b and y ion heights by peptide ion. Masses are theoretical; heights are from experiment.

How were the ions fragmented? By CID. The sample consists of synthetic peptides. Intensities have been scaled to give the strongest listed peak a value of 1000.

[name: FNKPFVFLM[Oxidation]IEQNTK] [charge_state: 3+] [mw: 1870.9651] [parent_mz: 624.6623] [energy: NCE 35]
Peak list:
244.137   30 "b4²⁺"
245.635   70 "y4²⁺"
248.160   60 "y2"
262.119   110 "b2"
310.156   20 "y5²⁺"
317.671   20 "b5²⁺"
362.203   170 "y3"
366.698   140 "y6²⁺"
390.214   170 "b3"
440.739   450 "b7²⁺"
487.266   70 "b4"
490.262   430 "y4"
496.758   360 "y8²⁺"
497.281   710 "b8²⁺"
570.292   1000 "y9²⁺"
619.305   60 "y5"
627.341   10 "b10²⁺"
634.335   60 "b5"
691.862   300 "b11²⁺"
693.360   100 "y11²⁺"
732.389   920 "y6"
733.403   960 "b6"
741.887   720 "y12²⁺"
755.892   250 "b12²⁺"
805.934   400 "y13²⁺"
812.913   240 "b13²⁺"
862.956   150 "y14²⁺"
863.437   440 "b14²⁺"
879.424   730 "y7"
880.472   700 "b7"
992.508   130 "y8"
993.556   300 "b8"
1139.577   30 "y9"
1140.591   110 "b9"
$$$$

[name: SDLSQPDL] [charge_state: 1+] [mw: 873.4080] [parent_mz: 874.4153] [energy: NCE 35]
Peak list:
316.150   140 "b3"
344.182   280 "y3"
403.182   140 "b4"
472.240   90 "y4"
531.241   1000 "b5"
559.272   70 "y5"
628.294   20 "b6"
672.356   40 "y6"
743.321   110 "b7"
$$$$

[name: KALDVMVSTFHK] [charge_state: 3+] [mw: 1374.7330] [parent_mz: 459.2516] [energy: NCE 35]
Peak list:
142.589   22 "y2²⁺"
147.113   66 "y1"
157.115   22 "b3²⁺"
200.139   22 "b2"
216.124   11 "y3²⁺"
266.648   44 "y4²⁺"
284.172   132 "y2"
310.164   242 "y5²⁺"
313.223   33 "b3"
359.698   297 "y6²⁺"
379.217   33 "b7²⁺"
422.733   88 "b8²⁺"
425.218   154 "y7²⁺"
428.250   132 "b4"
431.240   341 "y3"
473.257   33 "b9²⁺"
474.752   132 "y8²⁺"
527.319   450 "b5"
532.288   308 "y4"
588.808   297 "y10²⁺"
615.321   231 "b11²⁺"
619.320   1000 "y5"
624.326   846 "y11²⁺"
658.359   648 "b6"
718.388   363 "y6"
757.428   110 "b7"
849.429   33 "y7"
$$$$

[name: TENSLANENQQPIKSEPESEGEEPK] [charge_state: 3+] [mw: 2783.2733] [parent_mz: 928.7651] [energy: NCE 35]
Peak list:
345.140   10 "b3"
432.173   20 "b4"
501.225   60 "y9²⁺"
545.257   30 "b5"
559.272   30 "y5"
609.262   10 "y11²⁺"
616.294   30 "b6"
673.310   150 "y12²⁺"
688.315   10 "y6"
729.852   30 "y13²⁺"
730.337   20 "b7"
775.347   50 "y7"
778.378   410 "y14²⁺"
827.905   50 "b15²⁺"
842.407   120 "y15²⁺"
859.379   20 "b8"
892.427   300 "b16²⁺"
904.389   30 "y8"
906.437   90 "y16²⁺"
963.458   190 "y17²⁺"
973.422   10 "b9"
1001.442   520 "y9"
1005.474   10 "b18²⁺"
1027.979   90 "y18²⁺"
1085.001   690 "y19²⁺"
1101.481   40 "b10"
1113.511   30 "b20²⁺"
1120.519   1000 "y20²⁺"
1130.485   60 "y10"
1177.061   200 "y21²⁺"
1206.543   20 "b22²⁺"
1217.517   90 "y11"
1220.577   200 "y22²⁺"
1229.539   70 "b11"
1271.065   30 "b23²⁺"
1277.599   300 "y23²⁺"
1439.676   50 "b13"
$$$$

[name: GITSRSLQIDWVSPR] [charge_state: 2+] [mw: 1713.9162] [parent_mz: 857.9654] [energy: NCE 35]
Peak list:
272.160   30 "b3"
359.193   40 "b4"
458.272   20 "y4"
515.294   20 "b5"
557.306   10 "y9²⁺"
600.822   10 "y10²⁺"
602.326   20 "b6"
644.352   1000 "y5"
715.410   20 "b7"
722.389   20 "y12²⁺"
759.378   70 "y6"
772.913   20 "y13²⁺"
829.455   40 "y14²⁺"
843.468   120 "b8"
872.462   30 "y7"
956.552   30 "b9"
1000.521   40 "y8"
1071.579   930 "b10"
1113.605   30 "y9"
1200.637   70 "y10"
1257.659   20 "b11"
1356.727   40 "b12"
1443.759   40 "b13"
$$$$

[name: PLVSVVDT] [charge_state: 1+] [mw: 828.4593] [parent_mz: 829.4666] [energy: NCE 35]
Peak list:
310.213   250 "b3"
334.161   40 "y3"
397.245   190 "b4"
433.229   20 "y4"
496.313   550 "b5"
520.261   60 "y5"
595.381   810 "b6"
619.330   40 "y6"
710.408   1000 "b7"
$$$$

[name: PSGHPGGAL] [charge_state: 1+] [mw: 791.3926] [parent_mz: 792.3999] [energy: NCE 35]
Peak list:
379.172   630 "b4"
414.235   1000 "y5"
476.225   60 "b5"
533.247   170 "b6"
551.294   140 "y6"
590.268   230 "b7"
608.315   200 "y7"
661.305   790 "b8"
695.347   80 "y8"
$$$$

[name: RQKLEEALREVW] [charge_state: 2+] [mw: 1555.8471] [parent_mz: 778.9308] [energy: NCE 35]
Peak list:
285.167   33 "b2"
304.166   33 "y2"
413.262   49 "b3"
433.208   16 "y3"
484.780   49 "b8²⁺"
516.261   16 "y8²⁺"
526.346   82 "b4"
562.830   475 "b9²⁺"
572.803   33 "y9²⁺"
589.309   98 "y4"
627.352   1000 "b10²⁺"
636.851   148 "y10²⁺"
655.389   541 "b5"
676.886   475 "b11²⁺"
700.880   33 "y11²⁺"
702.393   66 "y5"
773.430   180 "y6"
784.431   197 "b6"
855.468   66 "b7"
902.473   328 "y7"
968.552   164 "b8"
1031.516   131 "y8"
1144.600   148 "y9"
1272.695   180 "y10"
1400.753   180 "y11"
$$$$

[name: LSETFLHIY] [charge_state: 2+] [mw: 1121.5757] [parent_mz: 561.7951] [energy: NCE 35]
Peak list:
182.081   210 "y1"
201.123   330 "b2"
295.165   180 "y2"
330.166   70 "b3"
346.692   30 "y5²⁺"
397.216   20 "y6²⁺"
414.716   90 "b7²⁺"
431.214   220 "b4"
432.224   630 "y3"
461.737   160 "y7²⁺"
471.258   230 "b8²⁺"
505.253   110 "y8²⁺"
545.308   830 "y4"
578.282   190 "b5"
691.366   170 "b6"
692.377   540 "y5"
793.424   660 "y6"
828.425   340 "b7"
922.467   1000 "y7"
941.509   460 "b8"
1009.499   340 "y8"
$$$$

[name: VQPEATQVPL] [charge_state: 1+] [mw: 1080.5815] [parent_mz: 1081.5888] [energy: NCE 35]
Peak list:
626.314   90 "b6"
754.373   80 "b7"
853.441   1000 "b8"
854.462   100 "y8"
$$$$

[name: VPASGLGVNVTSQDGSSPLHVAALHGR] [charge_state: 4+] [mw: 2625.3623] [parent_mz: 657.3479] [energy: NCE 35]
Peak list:
268.166   10 "b3"
355.198   20 "b4"
369.199   30 "y3"
412.219   20 "b5"
415.567   20 "y12³⁺"
430.746   20 "y8²⁺"
434.574   40 "y13³⁺"
482.283   40 "y4"
487.288   10 "y9²⁺"
515.602   150 "y15³⁺"
525.303   80 "b6"
535.815   180 "y10²⁺"
544.613   340 "y16³⁺"
553.320   50 "y5"
578.296   230 "y17³⁺"
579.331   250 "y11²⁺"
582.325   70 "b7"
611.318   60 "y18³⁺"
622.847   170 "y12²⁺"
624.358   100 "y6"
651.357   280 "y13²⁺"
681.393   150 "b8"
682.356   40 "y20³⁺"
701.363   30 "y21³⁺"
708.871   1000 "y14²⁺"
723.426   30 "y7"
739.057   20 "y22³⁺"
758.065   40 "y23³⁺"
772.900   530 "y15²⁺"
787.075   20 "y24³⁺"
795.436   310 "b9"
799.084   70 "b25³⁺"
810.754   90 "y25³⁺"
816.416   670 "y16²⁺"
843.105   20 "y26³⁺"
860.485   30 "y8"
866.940   430 "y17²⁺"
894.504   320 "b10"
916.474   30 "y18²⁺"
973.569   40 "y9"
995.552   190 "b11"
1070.622   20 "y10"
1082.584   60 "b12"
$$$$

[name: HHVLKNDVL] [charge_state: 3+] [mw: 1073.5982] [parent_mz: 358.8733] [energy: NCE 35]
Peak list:
132.102   180 "y1"
244.142   10 "b4²⁺"
275.125   40 "b2"
351.213   20 "y6²⁺"
374.194   40 "b3"
400.747   10 "y7²⁺"
422.725   130 "b7²⁺"
472.259   1000 "b8²⁺"
487.278   100 "b4"
588.335   30 "y5"
615.373   10 "b5"
$$$$

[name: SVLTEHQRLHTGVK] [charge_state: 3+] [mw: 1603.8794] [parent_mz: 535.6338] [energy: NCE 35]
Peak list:
187.108   50 "b2"
300.192   10 "b3"
469.780   20 "y8²⁺"
602.831   70 "y10²⁺"
653.355   300 "y11²⁺"
654.393   40 "y6"
680.360   10 "b12²⁺"
709.897   1000 "y12²⁺"
729.894   80 "b13²⁺"
$$$$